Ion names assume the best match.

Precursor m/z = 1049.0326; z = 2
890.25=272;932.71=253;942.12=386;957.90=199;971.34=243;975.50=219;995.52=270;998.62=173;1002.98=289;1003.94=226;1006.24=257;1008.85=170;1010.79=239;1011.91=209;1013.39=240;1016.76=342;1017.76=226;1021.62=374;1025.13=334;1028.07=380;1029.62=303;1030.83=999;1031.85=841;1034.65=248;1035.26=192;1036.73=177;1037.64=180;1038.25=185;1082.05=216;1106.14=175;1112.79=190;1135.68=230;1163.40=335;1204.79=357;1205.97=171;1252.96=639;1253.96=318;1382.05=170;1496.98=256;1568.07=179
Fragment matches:
1252.96: y11
1382.05: y12 +E
1496.98: y13 +D
1568.07: y14 +A
942.12: y17++ +ITT
998.62: y18++ +L
1029.62: b10
1253.96: y11 M+1
Best hit: TLITTADEPSSSDLDYIKK 90%
Chemical formula: C91H149N21O35
Monoisotopic mass: 2096.0525 Da
Intensity explained: 21%
Bond coverage: 7 of 18
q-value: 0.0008
Source protein: Uncharacterized protein (SELMODRAFT_161001, D8T4R5)
Species: Selaginella moellendorffii
Observed mass: 2096.051 Da

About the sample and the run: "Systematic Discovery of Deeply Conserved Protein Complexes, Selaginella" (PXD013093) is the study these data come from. The biological source of the sample is Selaginella moellendorffii. Experimental condition: run type: fraction series; material: green tissue; extract: native protein extract, size exclusion chromatography; fraction: SEC fraction 20. Protease used: trypsin. Measured on Orbitrap Fusion Lumos. Low-resolution MS/MS; allow 0.5 m/z on fragment masses.